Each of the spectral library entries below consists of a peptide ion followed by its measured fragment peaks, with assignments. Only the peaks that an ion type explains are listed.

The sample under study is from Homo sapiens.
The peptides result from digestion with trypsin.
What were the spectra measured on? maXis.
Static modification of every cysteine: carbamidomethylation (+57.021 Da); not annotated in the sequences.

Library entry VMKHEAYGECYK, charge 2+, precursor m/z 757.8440
[359.207] 13 (b(3))
[470.210] 49 (y(3))
[478.262] 59 (b(4)-18)
[578.741] 76 (y(9)^2)
[656.267] 33 (y(5))
[684.786] 32 (b(11)^2)
[696.348] 12 (b(6))
[819.339] 35 (y(6))
[890.377] 35 (y(7))
[1019.413] 74 (y(8))
[1156.488] 100 (y(9))
[1205.531] 16 (b(10))
[1415.630] 92 (y(11))
Match probability: 99%

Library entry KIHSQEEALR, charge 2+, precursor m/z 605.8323
[379.243] 3 (b(3))
[476.235] 3 (y(8)-18^2)
[617.322] 5 (y(5))
[745.384] 4 (y(6))
[832.419] 9 (y(7))
[969.481] 59 (y(8))
[1082.544] 9 (y(9))
[1210.654] 100 (prec)
Match probability: 99%

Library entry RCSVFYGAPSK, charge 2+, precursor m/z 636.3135
[331.196] 5 (y(3))
[503.243] 2 (b(4))
[650.304] 3 (b(5))
[813.367] 1 (b(6))
[870.386] 2 (b(7))
[913.434] 4 (a(8))
[924.406] 1 (b(8)-17)
[941.433] 16 (b(8))
[1271.622] 100 (prec)
Match probability: 99%